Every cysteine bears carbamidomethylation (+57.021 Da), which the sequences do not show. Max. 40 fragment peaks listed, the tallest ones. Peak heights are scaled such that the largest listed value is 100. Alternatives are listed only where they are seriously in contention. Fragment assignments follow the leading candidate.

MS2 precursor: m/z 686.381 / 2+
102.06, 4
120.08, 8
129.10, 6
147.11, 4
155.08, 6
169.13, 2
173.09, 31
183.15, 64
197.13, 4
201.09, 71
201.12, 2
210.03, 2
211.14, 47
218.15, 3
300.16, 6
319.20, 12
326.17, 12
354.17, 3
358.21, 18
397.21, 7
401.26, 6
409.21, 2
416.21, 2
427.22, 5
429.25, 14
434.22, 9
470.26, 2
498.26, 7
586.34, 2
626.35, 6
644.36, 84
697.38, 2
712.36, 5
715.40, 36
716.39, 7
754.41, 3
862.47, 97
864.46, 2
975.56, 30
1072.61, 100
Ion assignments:
y1	147.11
y2	218.15
y3	319.20
y4	434.22
y6	644.36
y7	715.40
y8	862.47
y9	975.56
y10	1072.61
y11++	586.34
b2	201.09
b3	300.16
b4	397.21
y1-H2O	129.10
y2-NH3	201.12
y4-H2O	416.21
y6-H2O	626.35
y7-H2O	697.38
a2	173.09
internal VP-CO	169.13
internal PL-CO	183.15
internal VP	197.13
internal PL	211.14
internal EVP	326.17
internal PLF	358.21
internal PIDT	427.22
internal PLFA	429.25
internal PIDTA	498.26
imm. E	102.06
imm. F	120.08
Best candidate: AEVPLFAPIDTAK
Certainty: 99%
Could also be: none
PTMs: none
Monoisotopic mass: 1370.7446 Da
Bonds covered: 10 of 12
Measured neutral mass: 1370.747 Da
Residues whose order the peaks leave open: A1-E2, P8-I9

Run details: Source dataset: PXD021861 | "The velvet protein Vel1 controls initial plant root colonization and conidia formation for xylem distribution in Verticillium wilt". The origin of the sample is Verticillium dahliae JR2. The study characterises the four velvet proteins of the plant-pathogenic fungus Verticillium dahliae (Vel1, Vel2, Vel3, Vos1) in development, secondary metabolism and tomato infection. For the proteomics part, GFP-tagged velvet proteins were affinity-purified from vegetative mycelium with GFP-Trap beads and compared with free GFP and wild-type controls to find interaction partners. The peptides result from digestion with trypsin. These spectra were measured on Q Exactive HF. Peaks come from MaxQuant's processed lists, in which most multiply charged fragments are given as 1+.